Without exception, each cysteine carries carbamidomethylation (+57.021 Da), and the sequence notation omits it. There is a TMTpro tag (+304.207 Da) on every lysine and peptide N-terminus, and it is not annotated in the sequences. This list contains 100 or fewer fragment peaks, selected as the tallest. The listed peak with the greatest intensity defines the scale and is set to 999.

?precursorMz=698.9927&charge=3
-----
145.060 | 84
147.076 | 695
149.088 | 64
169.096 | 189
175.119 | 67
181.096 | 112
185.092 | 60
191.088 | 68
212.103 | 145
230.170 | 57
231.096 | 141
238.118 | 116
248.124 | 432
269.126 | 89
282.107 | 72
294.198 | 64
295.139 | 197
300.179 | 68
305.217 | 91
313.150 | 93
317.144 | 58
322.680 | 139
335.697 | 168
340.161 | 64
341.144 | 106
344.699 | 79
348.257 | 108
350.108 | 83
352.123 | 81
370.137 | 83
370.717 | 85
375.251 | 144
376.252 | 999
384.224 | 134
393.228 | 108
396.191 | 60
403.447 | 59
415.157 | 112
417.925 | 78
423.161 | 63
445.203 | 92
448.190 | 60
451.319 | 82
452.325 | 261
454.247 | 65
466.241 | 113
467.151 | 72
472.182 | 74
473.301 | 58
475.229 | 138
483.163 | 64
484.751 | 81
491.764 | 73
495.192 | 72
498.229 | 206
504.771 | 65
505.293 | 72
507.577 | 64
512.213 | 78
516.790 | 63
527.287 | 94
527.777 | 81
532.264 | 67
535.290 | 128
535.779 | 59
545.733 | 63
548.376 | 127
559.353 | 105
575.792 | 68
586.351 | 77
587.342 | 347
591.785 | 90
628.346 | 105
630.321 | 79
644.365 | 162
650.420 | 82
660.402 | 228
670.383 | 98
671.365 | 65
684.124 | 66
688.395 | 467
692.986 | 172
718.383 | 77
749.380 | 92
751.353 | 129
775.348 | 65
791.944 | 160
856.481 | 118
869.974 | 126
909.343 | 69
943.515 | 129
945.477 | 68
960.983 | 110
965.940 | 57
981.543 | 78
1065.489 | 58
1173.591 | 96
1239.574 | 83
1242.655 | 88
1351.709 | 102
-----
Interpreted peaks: 147.076 [y1] | 248.124 [y2] | 376.252 [b1] | 473.301 [b2] | 587.342 [b3] | 688.395 [b4] | 856.481 [b6] | 943.515 [b7] | 1242.655 [b11] | 231.096 [y2-NH3] | 445.203 [y4-H2O] | 670.383 [b4-H2O] | 671.365 [b4-NH3] | 348.257 [a1] | 559.353 [a3] | 660.402 [a4] | 692.986 [parent-H2O^3] | 295.139 [int PNT-H2O] | 313.150 [int PNT] | 317.144 [int SQT] | 498.229 [int PASGAN]
Assignment: APNTPASGANGDGSMSQTQ [99%]
Formula: C77[13C]7H136N24[15N]2O34S
Calculated monoisotopic mass: 2093.9609 Da
Precursor mass error: -2.2 ppm
Cleavages seen: 9 of 18
Species: Achromobacter lyticus

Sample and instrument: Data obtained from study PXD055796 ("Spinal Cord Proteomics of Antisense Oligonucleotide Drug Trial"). This one is from Homo sapiens. Sample details: run type: fraction series; material: spinal cord tissue; extract: high-pH reversed-phase peptide fraction; fraction: 43. Peptides were generated by digestion with trypsin. MS instrument: Orbitrap Astral | fragmentation: HCD.